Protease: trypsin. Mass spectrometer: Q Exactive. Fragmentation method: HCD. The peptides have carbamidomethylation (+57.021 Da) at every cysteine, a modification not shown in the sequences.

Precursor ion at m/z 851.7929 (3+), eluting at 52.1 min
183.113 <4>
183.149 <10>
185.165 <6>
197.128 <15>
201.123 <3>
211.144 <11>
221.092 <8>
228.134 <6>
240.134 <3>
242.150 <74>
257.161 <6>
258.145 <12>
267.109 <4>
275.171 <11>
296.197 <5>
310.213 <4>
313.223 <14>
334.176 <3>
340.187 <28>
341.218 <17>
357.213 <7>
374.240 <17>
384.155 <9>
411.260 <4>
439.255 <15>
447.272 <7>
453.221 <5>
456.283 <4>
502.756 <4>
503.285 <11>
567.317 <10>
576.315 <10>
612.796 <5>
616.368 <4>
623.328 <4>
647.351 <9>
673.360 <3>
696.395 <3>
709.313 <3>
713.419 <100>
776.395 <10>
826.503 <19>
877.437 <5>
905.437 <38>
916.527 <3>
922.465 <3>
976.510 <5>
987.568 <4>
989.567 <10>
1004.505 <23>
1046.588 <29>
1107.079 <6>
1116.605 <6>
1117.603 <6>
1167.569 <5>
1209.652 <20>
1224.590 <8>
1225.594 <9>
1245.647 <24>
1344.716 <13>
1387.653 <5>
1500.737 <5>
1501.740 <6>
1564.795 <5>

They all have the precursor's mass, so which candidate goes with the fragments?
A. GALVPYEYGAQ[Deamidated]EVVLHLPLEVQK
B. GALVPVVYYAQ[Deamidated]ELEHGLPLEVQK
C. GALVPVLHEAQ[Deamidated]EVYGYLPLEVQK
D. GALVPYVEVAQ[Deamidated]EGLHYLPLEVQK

Answer C: GALVPVLHEAQ[Deamidated]EVYGYLPLEVQK.

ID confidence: 98%
Assigned peaks:
y6+ 713.419
b3+ 242.150
y9+ 1046.588
int PLE 340.187
b12+ 1245.647
y10+ 1209.652
y7+ 826.503
y3+ 374.240
b4+ 341.218
int VP 197.128
int PLEV 439.255
a4+ 313.223
b13+ 1344.716
y2-NH3+ 258.145
y2+ 275.171
int LP 211.144
y4+ 503.285
y8+ 989.567
int PLEVQ 567.317
int PVLHE 576.315
int LP-CO 183.149
int YGY 384.155
int PVLHEA 647.351
int YG 221.092
y6++ 357.213
int PVLH 447.272
y2-H2O+ 257.161
y19++ 1107.079
int VQ 228.134
b11+ 13C 1117.603
b11+ 1116.605
int VPV 296.197
b15+ 1564.795
int HE 267.109
y5+ 616.368
b12++ 623.328
int LVP 310.213
b10+ 987.568
y6-NH3+ 696.395
int GYL 334.176
b9+ 916.527